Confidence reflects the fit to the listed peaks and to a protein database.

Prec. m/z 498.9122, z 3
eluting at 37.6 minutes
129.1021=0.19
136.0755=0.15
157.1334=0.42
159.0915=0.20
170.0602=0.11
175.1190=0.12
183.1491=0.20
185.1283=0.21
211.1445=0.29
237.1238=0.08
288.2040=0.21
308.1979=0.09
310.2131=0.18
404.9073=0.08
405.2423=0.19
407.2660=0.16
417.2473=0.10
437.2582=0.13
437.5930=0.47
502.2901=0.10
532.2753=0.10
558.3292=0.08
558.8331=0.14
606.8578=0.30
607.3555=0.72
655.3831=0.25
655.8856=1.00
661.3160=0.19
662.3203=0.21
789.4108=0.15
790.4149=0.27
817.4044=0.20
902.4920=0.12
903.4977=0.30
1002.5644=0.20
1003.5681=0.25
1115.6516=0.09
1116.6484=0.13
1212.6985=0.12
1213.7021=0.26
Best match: WNTYIPLHYC(+57.02)K (toss-up)
Measured neutral mass: 1493.715 Da
Peak assignments: {"y6": 817.4044, "y1-H2O": 129.1021, "Y immonium": 136.0755, "W immonium": 159.0915}
Likely co-fragmented peptide: LAPPLVIKEDEIR/3 at m/z 498.30, with y1 175.1190, b2 185.1283, y2 288.2040, y3 417.2473, y4 532.2753, y5 661.3160, y6 789.4108, y7 902.4920

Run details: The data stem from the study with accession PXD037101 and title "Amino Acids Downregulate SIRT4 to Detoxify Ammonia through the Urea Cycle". The sample is from Mus musculus. The study asks how amino acids regulate ammonia removal and shows that SIRT4 removes lysine carbamylation from ornithine transcarbamylase (OTC K307) to inactivate it. These two runs are carbamyl-lysine-enriched peptide analyses of mouse liver, used to screen for carbamylated proteins. The sample: material: liver; extract: carbamyl-lysine peptide immunoenrichment. Proteolysis was carried out with trypsin. Spectra were recorded on Orbitrap Fusion Lumos using HCD fragmentation.